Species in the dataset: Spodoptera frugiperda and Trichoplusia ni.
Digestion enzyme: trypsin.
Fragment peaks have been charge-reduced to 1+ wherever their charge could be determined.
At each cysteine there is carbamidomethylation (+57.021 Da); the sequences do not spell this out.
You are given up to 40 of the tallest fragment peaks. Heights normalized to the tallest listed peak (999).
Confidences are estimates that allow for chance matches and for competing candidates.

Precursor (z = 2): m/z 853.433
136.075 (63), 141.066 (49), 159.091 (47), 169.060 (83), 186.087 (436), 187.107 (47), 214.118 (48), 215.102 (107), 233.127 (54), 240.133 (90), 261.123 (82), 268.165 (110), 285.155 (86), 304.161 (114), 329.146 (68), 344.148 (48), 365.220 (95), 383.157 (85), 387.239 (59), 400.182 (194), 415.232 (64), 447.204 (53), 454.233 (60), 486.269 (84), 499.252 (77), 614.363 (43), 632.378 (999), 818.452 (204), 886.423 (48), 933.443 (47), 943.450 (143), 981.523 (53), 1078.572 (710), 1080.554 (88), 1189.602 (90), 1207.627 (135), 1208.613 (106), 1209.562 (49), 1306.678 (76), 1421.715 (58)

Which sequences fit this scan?
ANVDVEPYWPGLFAK 99%

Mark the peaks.
136.08  Imm-Y
159.09  Imm-W
169.06  b2-NH3
186.09  b2
187.11  int VD-CO
214.12  int NV
215.10  int VD
233.13  int PY-CO
261.12  int PY
268.17  int PGL
285.16  b3
329.15  int NVD
344.15  int DVE
365.22  y3
383.16  b4-NH3
400.18  b4
415.23  int PGLF
447.20  int PYW
486.27  int PGLFA
499.25  b5
632.38  y6
818.45  y7
981.52  y8
1078.57  y9
1189.60  y10-H2O
1207.63  y10
1306.68  y11
1421.72  y12

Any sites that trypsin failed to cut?
It has none.

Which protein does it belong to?
Large ribosomal subunit protein P1 (LOC118262991, Q8WQJ1, Spodoptera frugiperda), residues 35 to 49; it is shared, with other genes numbering 1.